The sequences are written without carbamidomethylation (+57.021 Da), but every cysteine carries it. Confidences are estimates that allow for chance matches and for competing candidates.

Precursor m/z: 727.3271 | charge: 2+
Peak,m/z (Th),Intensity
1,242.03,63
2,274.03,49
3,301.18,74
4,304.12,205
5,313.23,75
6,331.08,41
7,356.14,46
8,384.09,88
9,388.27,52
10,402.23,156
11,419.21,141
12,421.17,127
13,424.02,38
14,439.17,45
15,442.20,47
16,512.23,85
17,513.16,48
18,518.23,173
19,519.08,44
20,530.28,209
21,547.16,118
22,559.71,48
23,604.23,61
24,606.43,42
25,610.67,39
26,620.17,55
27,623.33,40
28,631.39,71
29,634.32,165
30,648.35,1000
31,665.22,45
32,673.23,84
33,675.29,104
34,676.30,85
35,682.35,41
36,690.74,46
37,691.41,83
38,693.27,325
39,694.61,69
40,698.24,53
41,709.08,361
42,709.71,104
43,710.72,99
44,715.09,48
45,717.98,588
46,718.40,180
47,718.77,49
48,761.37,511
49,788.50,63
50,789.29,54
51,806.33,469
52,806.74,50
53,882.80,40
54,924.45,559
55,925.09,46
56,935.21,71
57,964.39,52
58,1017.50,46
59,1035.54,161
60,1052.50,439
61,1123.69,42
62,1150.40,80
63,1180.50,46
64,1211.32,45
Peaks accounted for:
274.03,b3
304.12,y2
313.23,b4-H2O
331.08,b4
384.09,b5-H2O
402.23,b5
419.21,y3
512.23,b6-H2O
530.28,b6
547.16,y4
634.32,y11²⁺
648.35,y5
675.29,b7-H2O
693.27,b7
717.98,precursor-H2O²⁺
761.37,y6
788.50,b8-H2O
806.33,b8
924.45,y7
1017.50,b10-H2O
1035.54,b10
1052.50,y8
1123.69,y9
1150.40,b11
1180.50,y10
Best candidate: ADSGAQYITQDER - 99%
PTMs: none
Elemental formula: C59H92N18O25
Calculated monoisotopic mass: 1452.6481 Da
Precursor mass error: -5.8 ppm
Backbone bonds with an ion: 10 of 12
Source protein: Amine oxidase domain-containing protein (AB1Y20_021682, A0AB34JMX2)
Taxon: Prymnesium parvum
Order not fixed by the main ion series: A1-D2, E12-R13

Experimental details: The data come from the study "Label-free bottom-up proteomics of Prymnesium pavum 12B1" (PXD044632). Sample species: Prymnesium parvum. Conditions of this sample: strain: 12B1; material: lyophilized cell pellet; extract: tryptic peptides (urea/SDS lysate). Digestion: trypsin. Fragmentation by CID; spectra measured on Orbitrap Fusion. Expect fragment mass errors of up to 0.5 m/z.